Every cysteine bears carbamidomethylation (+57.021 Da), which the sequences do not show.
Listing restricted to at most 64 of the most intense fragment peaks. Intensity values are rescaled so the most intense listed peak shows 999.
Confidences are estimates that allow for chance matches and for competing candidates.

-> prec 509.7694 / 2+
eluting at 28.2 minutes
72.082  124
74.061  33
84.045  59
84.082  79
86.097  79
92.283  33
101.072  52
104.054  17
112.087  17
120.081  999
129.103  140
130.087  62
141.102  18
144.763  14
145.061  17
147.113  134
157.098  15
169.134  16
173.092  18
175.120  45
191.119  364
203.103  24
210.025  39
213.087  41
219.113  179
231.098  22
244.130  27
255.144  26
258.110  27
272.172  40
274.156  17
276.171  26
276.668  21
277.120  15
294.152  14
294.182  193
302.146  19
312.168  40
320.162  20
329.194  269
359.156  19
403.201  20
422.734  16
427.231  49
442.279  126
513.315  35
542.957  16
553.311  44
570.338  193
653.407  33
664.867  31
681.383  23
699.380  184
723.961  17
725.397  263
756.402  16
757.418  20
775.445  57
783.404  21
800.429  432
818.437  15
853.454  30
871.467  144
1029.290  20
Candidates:
  FATEQLGPR (99%)
Formula: C45H71N13O14
Matched intensity: 69%
Cleavages seen: 8 of 8
Protein match: CTLH domain-containing protein (FUG_LOCUS477674, A0A2H3HS39)
Protein positions: 131-139
Species: Gibberella zeae
Neutral mass: 1017.524 Da
Order not fixed by the main ion series: none
What each peak is: y1+ (175.120) | y2+ (272.172) | y3+ (329.194) | y4+ (442.279) | y5+ (570.338) | y6+ (699.380) | y7+ (800.429) | y8+ (871.467) | b2+ (219.113) | b3+ (320.162) | y2-NH3+ (255.144) | y3-NH3+ (312.168) | y5-NH3+ (553.311) | y7-NH3+ (783.404) | y8-H2O+ (853.454) | y8-H2O++ (427.231) | a2+ (191.119) | internal-AT (173.092) | internal-TE-CO (203.103) | internal-TE-H2O (213.087) | internal-TE (231.098) | internal-EQ (258.110) | internal-TEQ (359.156) | imm(T) (74.061) | imm(E-H2O) (84.045) | imm(L/I) (86.097) | imm(Q) (101.072) | imm(R-NH3) (112.087) | imm(F) (120.081)
Probably mixed in: SGVLRPDFK/2 at m/z 509.79, with b2+ (145.061) | y1+ (147.113) | b3+ (244.130) | y2+ (294.182) | b5+ (513.315) | b7+ (725.397) | y6+ (775.445)

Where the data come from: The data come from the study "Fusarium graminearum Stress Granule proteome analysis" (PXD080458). The origin of the sample is Fusarium graminearum. Sample details: extract: stress granule-enriched fraction. Protein cleavage by trypsin. The peptides were measured on Q Exactive.